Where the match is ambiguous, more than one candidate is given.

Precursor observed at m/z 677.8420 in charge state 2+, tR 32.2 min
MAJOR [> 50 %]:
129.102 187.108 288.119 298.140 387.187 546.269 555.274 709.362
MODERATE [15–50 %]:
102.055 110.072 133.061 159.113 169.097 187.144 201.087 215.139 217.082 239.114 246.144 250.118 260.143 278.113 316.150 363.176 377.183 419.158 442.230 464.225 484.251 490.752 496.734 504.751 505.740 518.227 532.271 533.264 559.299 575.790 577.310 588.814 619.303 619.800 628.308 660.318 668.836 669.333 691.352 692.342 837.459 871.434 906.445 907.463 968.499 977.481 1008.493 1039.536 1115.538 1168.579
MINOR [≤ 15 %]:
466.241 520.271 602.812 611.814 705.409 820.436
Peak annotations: [(133.061, "y1 +N"), (246.144, "y2 +L"), (484.251, "y4 +HT"), (709.362, "y6 +PQ"), (837.459, "y7 +K"), (968.499, "y8 +M"), (1039.536, "y9 +A"), (520.271, "y9++"), (1168.579, "y10 +E"), (628.308, "y11++ +S"), (187.108, "b2 +VS"), (316.150, "b3 +E"), (387.187, "b4 +A"), (518.227, "b5 +M"), (871.434, "b8 +KPQ"), (1008.493, "b9 +H"), (504.751, "b9++"), (555.274, "b10++ +T"), (611.814, "b11++ +L"), (466.241, "y4-H2O"), (691.352, "y6-H2O"), (692.342, "y6-NH3"), (820.436, "y7-NH3"), (575.790, "y10-H2O++"), (619.303, "y11-H2O++"), (619.800, "y11-NH3++"), (169.097, "b2-H2O"), (298.140, "b3-H2O"), (546.269, "b10-H2O++"), (602.812, "b11-H2O++"), (159.113, "a2"), (668.836, "parent-H2O++"), (669.333, "parent-NH3++"), (187.144, "int TL-CO"), (201.087, "int EA"), (215.139, "int TL"), (217.082, "int SE"), (239.114, "int HT"), (260.143, "int MK"), (288.119, "int SEA"), (363.176, "int PQH"), (419.158, "int SEAM"), (464.225, "int PQHT"), (577.310, "int PQHTL"), (102.055, "imm E"), (110.072, "imm H")]
Assignment: VSEAMKPQHTLN
Chance of being right: 0.99
Elemental formula: C57H95N17O19S
Calculated monoisotopic mass: 1353.6711 Da
Explained intensity: 77%
Source protein: Exo-1,4-beta glucosidase (PBR_0352, D8DY03)
Residues: 768-779
Organism: Segatella baroniae
Order not fixed by the main ion series: P7-Q8

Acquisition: The origin of the sample is Segatella baroniae B14. Recorded for this sample: strain: B14; material: cells; medium: M2-B. Digestion enzyme: trypsin. MS instrument: Q Exactive HF | fragmentation: HCD.